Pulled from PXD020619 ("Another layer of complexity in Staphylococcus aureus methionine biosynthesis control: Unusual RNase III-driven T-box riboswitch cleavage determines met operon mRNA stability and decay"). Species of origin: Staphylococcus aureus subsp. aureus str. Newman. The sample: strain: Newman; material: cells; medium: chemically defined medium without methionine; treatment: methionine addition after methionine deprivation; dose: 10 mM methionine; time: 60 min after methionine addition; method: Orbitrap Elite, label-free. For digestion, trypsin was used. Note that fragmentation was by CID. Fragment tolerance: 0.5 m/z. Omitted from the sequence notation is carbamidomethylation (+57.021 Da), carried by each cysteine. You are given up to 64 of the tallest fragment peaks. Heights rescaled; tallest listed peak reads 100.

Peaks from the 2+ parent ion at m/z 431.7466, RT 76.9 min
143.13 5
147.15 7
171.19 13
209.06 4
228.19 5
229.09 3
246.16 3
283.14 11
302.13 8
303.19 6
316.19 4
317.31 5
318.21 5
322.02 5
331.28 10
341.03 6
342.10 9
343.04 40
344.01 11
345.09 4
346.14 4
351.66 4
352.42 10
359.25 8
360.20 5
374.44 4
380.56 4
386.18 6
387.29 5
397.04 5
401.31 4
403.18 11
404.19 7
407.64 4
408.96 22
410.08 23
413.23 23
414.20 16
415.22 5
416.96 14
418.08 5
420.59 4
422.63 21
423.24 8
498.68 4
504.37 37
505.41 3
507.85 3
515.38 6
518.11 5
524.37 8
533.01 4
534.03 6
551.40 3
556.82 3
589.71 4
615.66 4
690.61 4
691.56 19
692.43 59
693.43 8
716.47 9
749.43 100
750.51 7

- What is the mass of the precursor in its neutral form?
  From (m/z − 1.00728) × 2 we get 861.479 Da.

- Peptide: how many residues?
  Residues: 8.

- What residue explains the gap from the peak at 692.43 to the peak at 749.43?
  For a gap of 57.00, the match is glycine (G), with residue mass 57.02.

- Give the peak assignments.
  147.15 = y1 +K; 504.37 = y4 +PFL; 692.43 = y6 +GM; 749.43 = y7 +G; 171.19 = b2 +IG; 228.19 = b3 +G; 359.25 = b4 +M; 716.47 = b7 +PFL; 143.13 = a2; 331.28 = a4; 422.63 = precursor-H2O^2; 505.41 = y4 isotope; 693.43 = y6 isotope; 750.51 = y7 isotope

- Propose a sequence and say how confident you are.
  - IGGMPFLK, almost certain

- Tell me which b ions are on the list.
  b2, b3, b4 and b7.

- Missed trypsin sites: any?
  None present.

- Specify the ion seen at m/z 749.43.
  The identity of the m/z 749.43 peak is y7: the last 7 residues (GGMPFLK), charge 1+.

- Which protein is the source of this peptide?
  Uncharacterized protein (NWMN_0777, A0A0H3K6W8), residues 53 to 60.